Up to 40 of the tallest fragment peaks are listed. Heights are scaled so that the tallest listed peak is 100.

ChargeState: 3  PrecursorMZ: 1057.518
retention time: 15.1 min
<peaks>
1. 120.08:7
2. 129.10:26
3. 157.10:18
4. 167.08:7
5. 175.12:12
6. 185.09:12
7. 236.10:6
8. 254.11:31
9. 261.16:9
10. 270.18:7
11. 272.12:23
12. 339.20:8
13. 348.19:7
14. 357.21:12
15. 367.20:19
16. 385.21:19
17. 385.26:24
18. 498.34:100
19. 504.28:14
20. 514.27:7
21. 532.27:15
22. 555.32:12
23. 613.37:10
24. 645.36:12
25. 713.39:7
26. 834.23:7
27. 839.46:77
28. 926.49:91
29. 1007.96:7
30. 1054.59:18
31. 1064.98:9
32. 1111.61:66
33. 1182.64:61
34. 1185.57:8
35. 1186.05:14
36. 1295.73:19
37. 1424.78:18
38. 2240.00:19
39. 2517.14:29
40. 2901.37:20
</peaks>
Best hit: GVIPSSLFLQDDEDDDELAGKSPEDLPLR
Chance of being right: 0.95
Theoretical neutral mass: 3169.5303 Da | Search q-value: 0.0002 | Observed mass: 3169.532 Da
Matched peaks: y4+ (498.34), y8+ (926.49), y7+ (839.46), y10+ (1111.61), y11+ (1182.64), internal PSS-H2O (254.11), y22+ (2517.14), a2+ (129.10), y3+ (385.26), internal PSS (272.12), y26+ (2901.37), y20-NH3+ (2240.00), y12+ (1295.73), internal IPSS (385.21), y9+ (1054.59), b2+ (157.10), y13+ (1424.78), internal PSSLF (532.27), y1+ (175.12), internal PS (185.09), internal PSSLFL (645.36), y5+ (613.37), y19++ (1064.98), internal LF (261.16), b3+ (270.18), internal PS-H2O (167.08), immonium F (120.08), internal SLF (348.19)

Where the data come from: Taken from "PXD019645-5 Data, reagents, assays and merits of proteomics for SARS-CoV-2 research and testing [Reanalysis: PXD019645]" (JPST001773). Protease for the digest: trypsin. Acquisition instrument: Orbitrap Fusion Lumos.